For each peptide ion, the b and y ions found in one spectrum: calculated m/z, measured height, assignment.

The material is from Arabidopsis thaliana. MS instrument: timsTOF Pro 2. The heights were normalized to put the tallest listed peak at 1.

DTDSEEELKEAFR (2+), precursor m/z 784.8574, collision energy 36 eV
- 393.224 -> 1.00 (y3)
- 522.267 -> 0.17 (y4)
- 650.362 -> 0.86 (y5)
- 763.446 -> 0.73 (y6)
- 806.269 -> 0.20 (b7)
- 892.489 -> 0.79 (y7)
- 919.353 -> 0.25 (b8)
- 1021.531 -> 0.24 (y8)
- 1047.448 -> 0.73 (b9)
- 1150.574 -> 0.31 (y9)
- 1176.490 -> 0.75 (b10)
- 1237.606 -> 0.36 (y10)

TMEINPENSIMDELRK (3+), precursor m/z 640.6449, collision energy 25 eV
- 362.138 -> 0.55 (b3)
- 589.265 -> 0.50 (b5)
- 660.367 -> 0.59 (y5)
- 666.335 -> 0.89 (y11(2+))
- 723.356 -> 1.00 (y12(2+))
- 779.898 -> 0.68 (y13(2+))
- 791.408 -> 0.34 (y6)
- 815.360 -> 0.47 (b7)
- 844.420 -> 0.80 (y14(2+))
- 904.492 -> 0.46 (y7)
- 991.524 -> 0.17 (y8)
- 1331.662 -> 0.76 (y11)

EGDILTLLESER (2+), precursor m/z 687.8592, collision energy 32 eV
- 302.098 -> 0.36 (b3)
- 391.194 -> 0.11 (y3)
- 415.182 -> 0.27 (b4)
- 520.236 -> 0.29 (y4)
- 528.266 -> 0.22 (b5)
- 629.314 -> 0.03 (b6)
- 633.320 -> 0.41 (y5)
- 742.398 -> 0.21 (b7)
- 746.404 -> 0.49 (y6)
- 847.452 -> 1.00 (y7)
- 855.482 -> 0.12 (b8)
- 960.536 -> 0.61 (y8)
- 984.525 -> 0.10 (b9)
- 1073.620 -> 0.17 (y9)
- 1188.647 -> 0.07 (y10)
- 1245.668 -> 0.03 (y11)

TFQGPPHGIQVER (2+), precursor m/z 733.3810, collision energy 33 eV
- 531.289 -> 0.12 (y4)
- 701.394 -> 0.88 (y6)
- 838.453 -> 0.64 (y7)
- 935.473 -> 0.58 (b9)
- 935.506 -> 0.65 (y8)
- 1063.532 -> 1.00 (b10)
- 1089.580 -> 0.46 (y10)
- 1162.600 -> 0.82 (b11)
- 1217.639 -> 0.48 (y11)

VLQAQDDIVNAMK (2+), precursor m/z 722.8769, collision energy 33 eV
- 341.218 -> 1.00 (b3)
- 349.190 -> 0.24 (y3)
- 463.233 -> 0.40 (y4)
- 562.302 -> 0.87 (y5)
- 770.368 -> 0.51 (b7)
- 790.413 -> 0.79 (y7)
- 905.440 -> 0.64 (y8)
- 1033.498 -> 0.91 (y9)
- 1104.535 -> 0.70 (y10)
- 1232.594 -> 0.52 (y11)

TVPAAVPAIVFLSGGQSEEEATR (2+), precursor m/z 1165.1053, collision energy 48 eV
- 440.250 -> 0.82 (b5)
- 539.319 -> 0.57 (b6)
- 734.332 -> 0.30 (y6)
- 820.493 -> 0.48 (b9)
- 821.364 -> 0.61 (y7)
- 919.561 -> 0.47 (b10)
- 949.422 -> 0.43 (y8)
- 1063.465 -> 1.00 (y10)
- 1150.497 -> 0.16 (y11)
- 1179.714 -> 0.24 (b12)

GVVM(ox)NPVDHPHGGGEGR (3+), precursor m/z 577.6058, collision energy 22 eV
- 383.683 -> 0.29 (y8(2+))
- 403.201 -> 0.26 (b4)
- 532.247 -> 0.12 (y6)
- 607.787 -> 1.00 (y12(2+))
- 664.808 -> 0.30 (y13(2+))
- 738.326 -> 0.05 (y14(2+))
- 766.359 -> 0.12 (y8)
- 787.860 -> 0.36 (y15(2+))

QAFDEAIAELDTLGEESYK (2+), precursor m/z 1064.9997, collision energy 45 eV
- 347.171 -> 1.00 (b3)
- 526.251 -> 0.38 (y4)
- 591.241 -> 0.43 (b5)
- 655.293 -> 0.26 (y5)
- 662.278 -> 0.75 (b6)
- 775.362 -> 0.61 (b7)
- 926.447 -> 0.74 (y8)
- 1041.474 -> 0.46 (y9)
- 1154.558 -> 0.34 (y10)
- 1283.600 -> 0.36 (y11)
- 1354.637 -> 0.32 (y12)
- 1467.721 -> 0.15 (y13)

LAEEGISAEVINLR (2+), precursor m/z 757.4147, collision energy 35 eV
- 314.171 -> 0.34 (b3)
- 402.246 -> 0.65 (y3)
- 443.214 -> 0.99 (b4)
- 500.235 -> 0.81 (b5)
- 515.330 -> 0.44 (y4)
- 613.319 -> 1.00 (b6)
- 614.398 -> 0.48 (y5)
- 700.351 -> 0.57 (b7)
- 743.441 -> 0.64 (y6)
- 771.388 -> 0.35 (b8)
- 814.478 -> 0.54 (y7)
- 900.431 -> 0.24 (b9)
- 901.510 -> 0.60 (y8)
- 1014.594 -> 0.32 (y9)
- 1071.616 -> 0.45 (y10)
- 1200.658 -> 0.62 (y11)
- 1329.701 -> 0.29 (y12)

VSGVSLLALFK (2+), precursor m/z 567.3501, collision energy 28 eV
- 478.302 -> 0.68 (y4)
- 591.386 -> 0.07 (y5)
- 727.435 -> 0.35 (b8)
- 791.503 -> 0.92 (y7)
- 890.571 -> 0.92 (y8)
- 947.592 -> 1.00 (y9)
- 1034.625 -> 0.75 (y10)

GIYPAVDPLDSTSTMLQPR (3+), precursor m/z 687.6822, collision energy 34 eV
- 272.172 -> 1.00 (y2)
- 400.230 -> 0.26 (y3)
- 513.314 -> 0.32 (y4)
- 601.334 -> 0.34 (b6)
- 644.355 -> 0.34 (y5)
- 745.403 -> 0.10 (y6)
- 832.435 -> 0.42 (y7)
- 864.435 -> 0.69 (y16(2+))
- 933.482 -> 0.39 (y8)
- 945.967 -> 0.48 (y17(2+))
- 1020.514 -> 0.43 (y9)
- 1248.625 -> 0.04 (y11)
- 1460.705 -> 0.11 (y13)

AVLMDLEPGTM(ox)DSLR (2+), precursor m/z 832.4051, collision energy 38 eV
- 284.197 -> 1.00 (b3)
- 375.235 -> 0.57 (y3)
- 530.264 -> 0.22 (b5)
- 637.297 -> 0.51 (y5)
- 643.348 -> 0.34 (b6)
- 772.391 -> 0.56 (b7)
- 892.419 -> 0.55 (y8)
- 1021.462 -> 0.32 (y9)
- 1134.546 -> 0.54 (y10)
- 1380.613 -> 0.14 (y12)

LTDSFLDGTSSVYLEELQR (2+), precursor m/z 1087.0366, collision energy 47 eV
- 303.178 -> 0.92 (y2)
- 545.304 -> 0.79 (y4)
- 677.350 -> 0.85 (b6)
- 792.377 -> 0.49 (b7)
- 950.494 -> 1.00 (y7)
- 1223.627 -> 0.09 (y10)
- 1381.696 -> 0.19 (y12)
- 1496.723 -> 0.59 (y13)

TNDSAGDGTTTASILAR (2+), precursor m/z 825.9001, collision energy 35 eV
- 331.125 -> 0.56 (b3)
- 359.240 -> 0.75 (y3)
- 418.157 -> 1.00 (b4)
- 472.324 -> 0.61 (y4)
- 489.194 -> 0.97 (b5)
- 546.215 -> 0.84 (b6)
- 559.356 -> 0.12 (y5)
- 630.393 -> 0.41 (y6)
- 661.242 -> 0.29 (b7)
- 731.441 -> 0.68 (y7)
- 819.312 -> 0.58 (b9)
- 832.489 -> 0.89 (y8)
- 933.536 -> 0.37 (y9)
- 990.558 -> 0.64 (y10)
- 1092.444 -> 0.70 (b12)
- 1105.585 -> 0.45 (y11)
- 1162.606 -> 0.97 (y12)
- 1233.643 -> 0.07 (y13)
- 1292.560 -> 0.48 (b14)
- 1320.675 -> 0.25 (y14)
- 1435.702 -> 0.35 (y15)
- 1476.681 -> 0.25 (b16)